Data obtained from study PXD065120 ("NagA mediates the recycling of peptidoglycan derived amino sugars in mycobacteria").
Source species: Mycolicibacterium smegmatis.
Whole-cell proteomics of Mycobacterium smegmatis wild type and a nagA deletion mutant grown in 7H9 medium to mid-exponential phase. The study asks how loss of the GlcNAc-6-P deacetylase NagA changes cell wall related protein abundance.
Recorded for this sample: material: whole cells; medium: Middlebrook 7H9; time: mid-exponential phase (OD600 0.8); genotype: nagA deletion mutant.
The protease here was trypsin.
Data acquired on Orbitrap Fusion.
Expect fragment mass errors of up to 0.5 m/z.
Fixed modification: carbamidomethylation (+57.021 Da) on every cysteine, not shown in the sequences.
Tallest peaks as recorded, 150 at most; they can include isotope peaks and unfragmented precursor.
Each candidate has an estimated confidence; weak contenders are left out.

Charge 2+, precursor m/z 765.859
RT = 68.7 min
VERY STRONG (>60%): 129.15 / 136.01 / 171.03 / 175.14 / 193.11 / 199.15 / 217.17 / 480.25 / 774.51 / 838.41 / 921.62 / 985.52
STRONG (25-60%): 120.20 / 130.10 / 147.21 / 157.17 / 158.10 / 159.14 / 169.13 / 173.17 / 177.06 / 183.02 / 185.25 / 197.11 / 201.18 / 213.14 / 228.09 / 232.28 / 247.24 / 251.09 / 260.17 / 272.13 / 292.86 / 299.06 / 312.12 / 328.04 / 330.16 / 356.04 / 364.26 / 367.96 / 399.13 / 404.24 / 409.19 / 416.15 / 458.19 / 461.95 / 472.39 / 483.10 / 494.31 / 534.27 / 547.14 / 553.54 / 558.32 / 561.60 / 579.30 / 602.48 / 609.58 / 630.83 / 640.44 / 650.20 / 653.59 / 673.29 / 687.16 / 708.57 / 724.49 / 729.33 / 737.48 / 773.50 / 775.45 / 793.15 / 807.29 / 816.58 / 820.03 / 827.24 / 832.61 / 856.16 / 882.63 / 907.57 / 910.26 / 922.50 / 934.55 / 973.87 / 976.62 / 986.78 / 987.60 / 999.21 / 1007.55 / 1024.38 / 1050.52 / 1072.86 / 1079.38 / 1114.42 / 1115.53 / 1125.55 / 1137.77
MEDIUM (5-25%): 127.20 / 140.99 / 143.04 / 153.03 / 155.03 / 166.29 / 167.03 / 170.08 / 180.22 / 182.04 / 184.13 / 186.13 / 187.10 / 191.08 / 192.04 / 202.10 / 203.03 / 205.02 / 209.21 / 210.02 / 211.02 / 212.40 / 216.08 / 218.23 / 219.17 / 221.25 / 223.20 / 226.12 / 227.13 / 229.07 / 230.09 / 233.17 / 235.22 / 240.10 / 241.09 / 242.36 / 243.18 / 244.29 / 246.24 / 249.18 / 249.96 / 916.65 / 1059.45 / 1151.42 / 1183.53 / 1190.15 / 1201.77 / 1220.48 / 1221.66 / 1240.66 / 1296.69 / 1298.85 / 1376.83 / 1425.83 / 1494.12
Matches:
  ESLSEFTSAVAM[Oxidation]SR, 99%
Mods: oxidation on M12
Chemical formula: C63H103N17O25S
Calculated mass: 1529.7032 Da
Explained intensity: 14%
Cleavages seen: 10 of 13
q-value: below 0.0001
Ions assigned: 985.52 -> y9 | 217.17 -> b2 | 175.14 -> y1 | 838.41 -> y8 | 480.25 -> y4 | 737.48 -> y7 | 330.16 -> b3 | 1114.42 -> y10 | 409.19 -> y3 | 579.30 -> y5 | 157.17 -> y1-H2O | 1115.53 -> y10 M+1 | 120.20 -> imm. F | 1183.53 -> y11-H2O | 1296.69 -> y12-H2O